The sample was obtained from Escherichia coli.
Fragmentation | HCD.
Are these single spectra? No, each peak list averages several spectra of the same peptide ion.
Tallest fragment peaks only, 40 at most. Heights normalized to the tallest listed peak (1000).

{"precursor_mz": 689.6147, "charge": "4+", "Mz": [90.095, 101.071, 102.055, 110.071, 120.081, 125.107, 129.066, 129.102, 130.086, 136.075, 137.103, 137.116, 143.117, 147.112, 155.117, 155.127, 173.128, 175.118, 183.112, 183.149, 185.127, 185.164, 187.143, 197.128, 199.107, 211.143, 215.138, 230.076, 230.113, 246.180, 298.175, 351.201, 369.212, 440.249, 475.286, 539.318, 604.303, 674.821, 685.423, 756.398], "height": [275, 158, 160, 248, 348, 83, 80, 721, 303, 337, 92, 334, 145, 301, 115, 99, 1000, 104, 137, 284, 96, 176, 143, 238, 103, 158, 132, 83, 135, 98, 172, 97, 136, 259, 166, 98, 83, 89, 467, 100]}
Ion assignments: 101.071 -> Q immonium, 129.102 -> y1-H2O+, 130.086 -> y1-NH3+, 147.112 -> y1+, 173.128 -> a2+, 183.112 -> b2-H2O+, 230.113 -> internal SAA, 246.180 -> y2+, 298.175 -> internal PIS, 369.212 -> internal PISA, 440.249 -> internal PISAA, 475.286 -> y5+, 539.318 -> internal PISAAV, 685.423 -> y7+
Rank 1: LSLGDLDT[+114.0429]LMPQDMINAKPISAAVK - uncertain